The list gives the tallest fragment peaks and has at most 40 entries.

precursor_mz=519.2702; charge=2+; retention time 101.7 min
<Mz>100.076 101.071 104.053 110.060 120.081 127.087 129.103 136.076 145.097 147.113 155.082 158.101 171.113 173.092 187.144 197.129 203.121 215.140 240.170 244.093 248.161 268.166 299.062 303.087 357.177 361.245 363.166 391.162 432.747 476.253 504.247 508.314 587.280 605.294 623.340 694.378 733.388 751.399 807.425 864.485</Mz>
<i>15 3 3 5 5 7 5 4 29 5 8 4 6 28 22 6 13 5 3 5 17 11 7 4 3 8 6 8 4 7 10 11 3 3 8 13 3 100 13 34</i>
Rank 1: MVGTVIMMR (confidence 60%); or anything else (confidence 40%)
Precursor neutral mass: 1036.526 Da
Fragment annotation: 807.425 (y7+), 733.388 (y6-NH3+), 203.121 (a2+), 104.053 (immonium M)

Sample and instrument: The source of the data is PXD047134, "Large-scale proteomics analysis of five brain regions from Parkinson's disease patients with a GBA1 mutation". Material from Homo sapiens was analysed. Experimental condition: material: brain tissue; clinical group: idiopathic Parkinson's disease. The proteins underwent trypsin digestion. The spectra come from Q Exactive HF, and fragmentation was by HCD.